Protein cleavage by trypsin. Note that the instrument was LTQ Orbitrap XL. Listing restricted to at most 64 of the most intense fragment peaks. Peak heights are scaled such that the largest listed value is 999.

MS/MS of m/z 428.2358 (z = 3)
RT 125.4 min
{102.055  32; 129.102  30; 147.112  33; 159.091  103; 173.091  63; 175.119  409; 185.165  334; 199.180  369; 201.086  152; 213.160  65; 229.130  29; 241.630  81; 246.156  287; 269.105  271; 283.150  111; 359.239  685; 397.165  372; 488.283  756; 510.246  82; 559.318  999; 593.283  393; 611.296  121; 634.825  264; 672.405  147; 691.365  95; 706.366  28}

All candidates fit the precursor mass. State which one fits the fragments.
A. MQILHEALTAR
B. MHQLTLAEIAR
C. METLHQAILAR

Answer: B

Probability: 99%
Interpreted peaks:
m/z 102.055: imm(E)
m/z 173.091: internal-AE-CO
m/z 175.119: y1
m/z 201.086: internal-AE
m/z 229.130: y2-NH3
m/z 246.156: y2
m/z 269.105: b2
m/z 359.239: y3
m/z 397.165: b3
m/z 488.283: y4
m/z 510.246: b4
m/z 559.318: y5
m/z 593.283: b5-H2O
m/z 611.296: b5
m/z 672.405: y6
m/z 706.366: b6-H2O